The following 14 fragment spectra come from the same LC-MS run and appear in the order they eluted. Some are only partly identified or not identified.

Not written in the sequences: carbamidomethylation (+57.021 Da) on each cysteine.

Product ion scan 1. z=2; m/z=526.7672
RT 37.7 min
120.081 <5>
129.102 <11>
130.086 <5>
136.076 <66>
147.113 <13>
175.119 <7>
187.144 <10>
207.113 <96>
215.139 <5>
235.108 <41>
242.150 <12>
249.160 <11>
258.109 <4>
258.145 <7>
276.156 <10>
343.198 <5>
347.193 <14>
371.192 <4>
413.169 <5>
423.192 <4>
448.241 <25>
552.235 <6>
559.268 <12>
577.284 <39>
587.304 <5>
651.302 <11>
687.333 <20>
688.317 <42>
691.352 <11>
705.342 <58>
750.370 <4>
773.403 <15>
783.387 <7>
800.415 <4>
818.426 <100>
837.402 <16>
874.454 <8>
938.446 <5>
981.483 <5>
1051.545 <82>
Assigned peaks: y1 +K at 147.113 | y2 +E at 276.156 | y3 +A at 347.193 | y4 +T at 448.241 | y5 +E at 577.284 | y6 +Q at 705.342 | y7 +L at 818.426 | y8 +Y at 981.483 | b2 +AY at 235.108 | y1-H2O at 129.102 | y1-NH3 at 130.086 | y2-H2O at 258.145 | y5-H2O at 559.268 | y6-H2O at 687.333 | y7-H2O at 800.415 | a2 at 207.113 | int. LQ at 242.150 | int. QE at 258.109 | int. LQE at 371.192 | imm Y at 136.076
Match: AYLQETAEK
ID confidence: confident
Elemental formula: C46H73N11O17 | Observed mass: 1051.520 Da
Likely also present: ITSVVEM(ox)EK, 2+, precursor 526.27. Ions: b2 at 215.139 | y3 at 423.192 | y4 at 552.235 | y5 at 651.302 | y6 at 750.370 | y7 at 837.402 | y8 at 938.446

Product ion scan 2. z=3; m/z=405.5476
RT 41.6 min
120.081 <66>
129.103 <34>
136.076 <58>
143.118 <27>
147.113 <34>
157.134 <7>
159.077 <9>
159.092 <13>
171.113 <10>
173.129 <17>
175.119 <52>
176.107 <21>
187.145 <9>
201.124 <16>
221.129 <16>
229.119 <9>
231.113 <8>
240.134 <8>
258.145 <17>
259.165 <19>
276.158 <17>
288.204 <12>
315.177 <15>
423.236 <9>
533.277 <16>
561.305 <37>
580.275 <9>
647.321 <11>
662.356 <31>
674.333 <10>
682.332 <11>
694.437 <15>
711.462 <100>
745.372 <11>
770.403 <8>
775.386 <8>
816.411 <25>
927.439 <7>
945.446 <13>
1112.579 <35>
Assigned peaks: y1 +R at 175.119 | y3 +FT at 423.236 | y5 +NH at 674.333 | y6 +A at 745.372 | y7 +A at 816.411 | y8 +E at 945.446 | b2 +AV at 171.113 | y8-H2O at 927.439 | b8-NH3 at 775.386 | a2 at 143.118 | imm F at 120.081
Match: AVVEAANHFTR
ID confidence: confident
Elemental formula: C53H83N17O16 | Observed mass: 1213.621 Da

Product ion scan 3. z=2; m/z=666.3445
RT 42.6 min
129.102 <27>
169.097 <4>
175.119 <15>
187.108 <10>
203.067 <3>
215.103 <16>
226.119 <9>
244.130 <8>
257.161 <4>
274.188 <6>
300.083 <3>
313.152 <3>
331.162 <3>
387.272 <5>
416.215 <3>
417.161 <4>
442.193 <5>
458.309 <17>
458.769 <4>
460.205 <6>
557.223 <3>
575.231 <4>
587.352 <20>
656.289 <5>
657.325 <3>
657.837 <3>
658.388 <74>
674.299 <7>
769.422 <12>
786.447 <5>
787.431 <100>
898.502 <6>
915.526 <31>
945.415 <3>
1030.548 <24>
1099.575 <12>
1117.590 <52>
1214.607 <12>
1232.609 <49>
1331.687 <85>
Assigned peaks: y1 +R at 175.119 | y2 +V at 274.188 | y3 +I at 387.272 | y4 +A at 458.309 | y5 +E at 587.352 | y6 +A at 658.388 | y7 +E at 787.431 | y8 +K at 915.526 | y9 +D at 1030.548 | y10 +S at 1117.590 | y11 +D at 1232.609 | b2 +VD at 215.103 | b4 +SD at 417.161 | b6 +KE at 674.299 | b9 +AEA at 945.415 | y2-NH3 at 257.161 | y7-H2O at 769.422 | y8-NH3 at 898.502 | y10-H2O at 1099.575 | y11-H2O at 1214.607 | b6-H2O at 656.289 | a2 at 187.108 | prec-NH3(2+) at 657.837 | prec at 1331.687 | int. DS at 203.067 | int. DK at 244.130 | int. SDK-H2O at 313.152 | int. SDK at 331.162 | int. SDKE at 460.205
Match: VDSDKEAEAIVR
ID confidence: confident
Elemental formula: C55H94N16O22 | Observed mass: 1330.674 Da

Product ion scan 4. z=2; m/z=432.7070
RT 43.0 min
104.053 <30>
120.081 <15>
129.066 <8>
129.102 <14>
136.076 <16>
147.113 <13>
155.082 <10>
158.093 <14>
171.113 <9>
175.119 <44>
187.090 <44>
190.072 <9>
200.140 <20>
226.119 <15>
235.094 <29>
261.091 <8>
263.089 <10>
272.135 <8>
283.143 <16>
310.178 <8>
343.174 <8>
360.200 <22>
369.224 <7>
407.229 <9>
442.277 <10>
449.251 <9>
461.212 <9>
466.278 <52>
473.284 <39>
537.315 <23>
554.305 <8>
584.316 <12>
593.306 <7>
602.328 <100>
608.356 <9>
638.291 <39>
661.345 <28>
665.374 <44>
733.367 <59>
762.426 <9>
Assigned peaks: y1 +R at 175.119 | y3 +AN at 360.200 | y4 +I at 473.284 | y5 +E at 602.328 | y6 +M at 733.367 | b2 +MM at 263.089 | y1-NH3 at 158.093 | y2-NH3 at 272.135 | y3-NH3 at 343.174 | y5-H2O at 584.316 | a2 at 235.094 | int. ME at 261.091 | imm M at 104.053
Match: MMEIANR
ID confidence: confident
Elemental formula: C34H61N11O11S2 | Observed mass: 863.399 Da

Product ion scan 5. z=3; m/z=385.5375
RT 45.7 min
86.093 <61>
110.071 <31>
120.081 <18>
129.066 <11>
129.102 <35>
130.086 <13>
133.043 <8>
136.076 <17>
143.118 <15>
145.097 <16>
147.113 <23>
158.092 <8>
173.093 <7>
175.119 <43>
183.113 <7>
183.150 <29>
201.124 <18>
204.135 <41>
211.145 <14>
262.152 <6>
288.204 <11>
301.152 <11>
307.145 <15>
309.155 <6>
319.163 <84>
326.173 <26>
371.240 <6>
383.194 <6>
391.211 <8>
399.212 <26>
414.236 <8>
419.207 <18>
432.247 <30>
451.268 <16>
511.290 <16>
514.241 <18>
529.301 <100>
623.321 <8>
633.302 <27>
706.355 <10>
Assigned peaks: y1 +K at 147.113 | y2 +C at 307.145 | y1-H2O at 129.102 | y1-NH3 at 130.086 | b4-NH3 at 419.207 | imm H at 110.071 | imm C(cam) at 133.043
Match: QAVHLADICK
ID confidence: possible
Observed mass: 1153.591 Da

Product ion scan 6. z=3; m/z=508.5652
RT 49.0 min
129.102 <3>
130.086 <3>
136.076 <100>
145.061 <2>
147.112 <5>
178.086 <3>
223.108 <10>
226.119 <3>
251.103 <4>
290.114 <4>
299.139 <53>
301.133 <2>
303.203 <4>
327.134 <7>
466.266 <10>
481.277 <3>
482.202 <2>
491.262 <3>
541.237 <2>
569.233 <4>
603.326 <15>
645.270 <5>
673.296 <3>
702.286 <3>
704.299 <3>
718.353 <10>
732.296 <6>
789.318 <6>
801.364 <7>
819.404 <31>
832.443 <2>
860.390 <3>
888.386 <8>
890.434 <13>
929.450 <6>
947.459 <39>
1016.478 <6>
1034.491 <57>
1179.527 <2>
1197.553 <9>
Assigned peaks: y1 +K at 147.112 | y3 +GV at 303.203 | y4 +Y at 466.266 | y5 +H at 603.326 | y6 +D at 718.353 | y7 +T at 819.404 | y8 +A at 890.434 | y9 +G at 947.459 | y10 +S at 1034.491 | y11 +Y at 1197.553 | b2 +YY at 327.134 | y1-H2O at 129.102 | y1-NH3 at 130.086 | y9-H2O at 929.450 | y10-H2O at 1016.478 | a2 at 299.139 | int. SG at 145.061 | int. YS-CO at 223.108 | int. YS at 251.103 | imm Y at 136.076
Match: YYYSGATDHYGVK
ID confidence: confident
Elemental formula: C71H94N16O22 | Observed mass: 1522.674 Da

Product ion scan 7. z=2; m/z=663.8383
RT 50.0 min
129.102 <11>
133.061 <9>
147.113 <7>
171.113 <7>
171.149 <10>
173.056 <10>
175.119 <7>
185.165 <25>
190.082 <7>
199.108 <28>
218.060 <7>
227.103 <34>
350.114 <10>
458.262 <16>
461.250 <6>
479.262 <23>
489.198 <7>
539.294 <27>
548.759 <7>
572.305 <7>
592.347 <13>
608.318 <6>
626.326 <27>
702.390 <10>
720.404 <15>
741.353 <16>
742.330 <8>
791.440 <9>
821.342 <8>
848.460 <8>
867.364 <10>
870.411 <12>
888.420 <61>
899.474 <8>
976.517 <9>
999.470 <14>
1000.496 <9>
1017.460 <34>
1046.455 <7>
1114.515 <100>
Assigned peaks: y1 +K at 147.113 | y5 at 539.294 | y6 +S at 626.326 | y7 +D at 741.353 | y8 +F at 888.420 | y9 +E at 1017.460 | y10 +P at 1114.515 | y1-H2O at 129.102 | y6-H2O at 608.318 | y8-H2O at 870.411 | y10-H2O(2+) at 548.759 | a2 at 185.165 | int. PE-CO at 199.108 | int. PE at 227.103 | int. PEFD at 489.198
Match: VIPEFDSPGHTK
ID confidence: confident
Elemental formula: C60H91N15O19 | Observed mass: 1325.662 Da

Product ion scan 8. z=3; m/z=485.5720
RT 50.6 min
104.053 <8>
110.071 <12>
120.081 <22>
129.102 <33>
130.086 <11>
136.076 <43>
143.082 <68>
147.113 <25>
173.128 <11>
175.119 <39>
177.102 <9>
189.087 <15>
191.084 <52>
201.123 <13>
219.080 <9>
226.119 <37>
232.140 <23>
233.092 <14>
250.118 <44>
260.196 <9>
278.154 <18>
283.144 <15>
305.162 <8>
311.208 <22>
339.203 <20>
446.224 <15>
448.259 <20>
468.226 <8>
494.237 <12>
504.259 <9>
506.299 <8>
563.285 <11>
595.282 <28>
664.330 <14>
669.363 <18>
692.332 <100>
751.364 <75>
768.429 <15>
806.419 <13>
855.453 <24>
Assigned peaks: y1 +K at 147.113 | y7 at 806.419 | y1-H2O at 129.102 | y1-NH3 at 130.086 | a2 at 189.087 | imm F at 120.081
Match: SEGFEVSKDELSK
ID confidence: possible
Observed mass: 1453.694 Da
Likely also present: SMSTDGLMK, 2+, precursor 485.22. Ions: b2 at 219.080 | y2 at 278.154 | y4 at 448.259 | y5 at 563.285 | y6 at 664.330 | y7 at 751.364

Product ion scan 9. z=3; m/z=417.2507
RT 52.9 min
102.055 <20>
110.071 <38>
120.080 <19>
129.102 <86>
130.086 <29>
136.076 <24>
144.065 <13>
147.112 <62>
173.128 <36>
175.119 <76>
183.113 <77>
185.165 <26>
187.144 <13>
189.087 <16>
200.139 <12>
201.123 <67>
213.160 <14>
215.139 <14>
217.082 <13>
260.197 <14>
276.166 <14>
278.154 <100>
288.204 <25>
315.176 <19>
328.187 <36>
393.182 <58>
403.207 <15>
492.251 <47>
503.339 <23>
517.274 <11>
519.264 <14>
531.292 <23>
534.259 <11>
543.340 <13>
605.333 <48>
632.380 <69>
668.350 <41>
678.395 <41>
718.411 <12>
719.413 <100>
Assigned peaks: y1 +R at 175.119 | y2 +L at 288.204 | y4 +NE at 531.292 | y5 +H at 668.350 | imm E at 102.055 | imm H at 110.071
Match: KILNLHNELR
ID confidence: probable
Elemental formula: C55H96N18O15 | Observed mass: 1248.730 Da

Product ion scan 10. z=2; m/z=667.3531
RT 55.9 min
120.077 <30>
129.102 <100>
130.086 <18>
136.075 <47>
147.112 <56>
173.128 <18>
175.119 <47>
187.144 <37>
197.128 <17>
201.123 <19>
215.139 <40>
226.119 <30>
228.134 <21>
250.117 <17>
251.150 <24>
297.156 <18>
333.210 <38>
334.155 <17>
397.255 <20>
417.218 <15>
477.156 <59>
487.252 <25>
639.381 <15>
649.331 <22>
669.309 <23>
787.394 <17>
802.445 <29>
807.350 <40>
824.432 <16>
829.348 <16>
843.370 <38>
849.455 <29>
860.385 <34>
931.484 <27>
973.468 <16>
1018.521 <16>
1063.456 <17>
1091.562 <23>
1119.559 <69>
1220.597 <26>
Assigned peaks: y1 +K at 147.112 | y3 +HI at 397.255 | y5 +LE at 639.381 | y6 +Y at 802.445 | y7 +E at 931.484 | y9 +ST at 1119.559 | b2 +IT at 215.139 | y1-H2O at 129.102 | y1-NH3 at 130.086 | b2-H2O at 197.128 | a2 at 187.144 | imm Y at 136.075
Match: ITSTEYLEHIK
ID confidence: confident
Elemental formula: C60H96N14O20 | Observed mass: 1332.692 Da

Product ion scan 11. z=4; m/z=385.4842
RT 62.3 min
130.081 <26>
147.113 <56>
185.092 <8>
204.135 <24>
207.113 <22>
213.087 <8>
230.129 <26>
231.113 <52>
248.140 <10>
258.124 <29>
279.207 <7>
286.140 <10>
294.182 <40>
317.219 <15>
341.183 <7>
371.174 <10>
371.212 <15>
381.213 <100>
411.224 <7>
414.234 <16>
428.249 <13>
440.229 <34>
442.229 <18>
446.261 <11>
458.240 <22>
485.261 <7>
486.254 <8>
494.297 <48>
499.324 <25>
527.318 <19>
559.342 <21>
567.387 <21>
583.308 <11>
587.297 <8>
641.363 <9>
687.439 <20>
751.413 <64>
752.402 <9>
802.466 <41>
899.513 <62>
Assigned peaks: y1 +K at 147.113 | y2 +G at 204.135 | y3 +I at 317.219 | y4 +E at 446.261 | y5 +L at 559.342 | y6 +K at 687.439 | y7 +D at 802.466 | y8 +P at 899.513 | b4 at 428.249 | b5 +V at 527.318 | b4-NH3 at 411.224 | a5 at 499.324 | int. EGV at 286.140 | int. PDK at 341.183 | int. KEGV at 414.234 | int. DKLE at 486.254 | int. PDKLE at 583.308
Match: LKEGVLPDKLEIGK
ID confidence: confident
Elemental formula: C70H123N17O21 | Observed mass: 1537.908 Da

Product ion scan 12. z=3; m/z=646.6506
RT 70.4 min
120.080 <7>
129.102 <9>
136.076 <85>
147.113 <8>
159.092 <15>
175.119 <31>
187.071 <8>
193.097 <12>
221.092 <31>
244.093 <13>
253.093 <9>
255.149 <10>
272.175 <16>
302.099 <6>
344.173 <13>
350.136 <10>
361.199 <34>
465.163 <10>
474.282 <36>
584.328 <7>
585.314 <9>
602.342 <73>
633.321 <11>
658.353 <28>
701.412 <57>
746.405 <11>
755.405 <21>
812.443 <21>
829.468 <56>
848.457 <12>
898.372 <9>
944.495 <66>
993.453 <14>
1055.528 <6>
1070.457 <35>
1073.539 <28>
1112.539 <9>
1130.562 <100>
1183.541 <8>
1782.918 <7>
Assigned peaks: y1 +R at 175.119 | y6 at 658.353 | y7 +P at 755.405 | b9 at 1070.457 | b10 +L at 1183.541 | imm W at 159.092
Match: (pyro)-QTWSSRPEDLPPSPTTR
ID confidence: probable
Elemental formula: C84H128N24O29 | Observed mass: 1936.930 Da

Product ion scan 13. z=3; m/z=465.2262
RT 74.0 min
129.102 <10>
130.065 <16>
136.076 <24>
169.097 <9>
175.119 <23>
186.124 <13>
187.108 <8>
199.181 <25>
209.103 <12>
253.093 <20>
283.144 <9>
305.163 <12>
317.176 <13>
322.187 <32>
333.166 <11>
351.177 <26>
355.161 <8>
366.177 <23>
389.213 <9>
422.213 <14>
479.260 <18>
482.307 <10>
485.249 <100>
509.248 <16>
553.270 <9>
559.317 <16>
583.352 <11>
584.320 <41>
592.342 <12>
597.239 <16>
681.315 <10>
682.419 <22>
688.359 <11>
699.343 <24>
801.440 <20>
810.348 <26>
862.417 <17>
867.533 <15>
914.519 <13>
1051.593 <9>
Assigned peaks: y1 +R at 175.119 | y2 +F at 322.187 | y3 +Y at 485.249 | y4 +V at 584.320 | y5 +D at 699.343 | b3 +NVH at 351.177 | b4 +A at 422.213 | b5 +S at 509.248 | b7 +WD at 810.348 | y2-NH3 at 305.163 | b3-H2O at 333.166 | a2 at 186.124 | int. HA at 209.103 | imm Y at 136.076
Match: NVHASWDVYFR
ID confidence: confident
Elemental formula: C65H88N18O17 | Observed mass: 1392.657 Da
Likely also present: LIDHLLEGLNQK, 3+, precursor 464.93. Ions: y3 at 389.213 | b4 at 479.260 | y5 at 559.317 | b5 at 592.342 | y6 at 688.359 | y7 at 801.440 | y9 at 1051.593

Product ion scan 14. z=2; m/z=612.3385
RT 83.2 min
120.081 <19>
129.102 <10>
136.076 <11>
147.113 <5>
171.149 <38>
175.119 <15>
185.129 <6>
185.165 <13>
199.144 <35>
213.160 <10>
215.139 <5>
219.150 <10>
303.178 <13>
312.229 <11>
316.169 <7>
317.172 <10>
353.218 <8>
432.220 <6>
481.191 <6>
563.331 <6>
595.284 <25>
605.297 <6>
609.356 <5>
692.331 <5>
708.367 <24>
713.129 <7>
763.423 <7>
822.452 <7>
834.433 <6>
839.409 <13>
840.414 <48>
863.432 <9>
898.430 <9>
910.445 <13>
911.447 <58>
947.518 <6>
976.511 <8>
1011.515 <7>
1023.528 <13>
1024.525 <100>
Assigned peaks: y1 +K at 147.113 | y8 at 898.430 | y9 +L at 1011.515 | b2 +VL at 213.160 | y1-H2O at 129.102 | y8-CH4SO at 834.433 | y9-CH4SO at 947.518 | a2 at 185.165 | imm F at 120.081
Match: VLLEM(ox)FGISAK
ID confidence: probable
Elemental formula: C56H94N12O16S | Observed mass: 1222.662 Da

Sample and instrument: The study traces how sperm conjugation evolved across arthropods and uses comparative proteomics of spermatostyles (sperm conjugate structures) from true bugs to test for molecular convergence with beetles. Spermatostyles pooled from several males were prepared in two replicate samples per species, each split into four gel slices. Experimental condition: organism: Cuerna striata; material: spermatostyles (pooled from several males); extract: SDS-PAGE gel slice, in-gel tryptic digest; fraction: gel slice 2. The protease here was trypsin. The measurements were made on Orbitrap Fusion Lumos.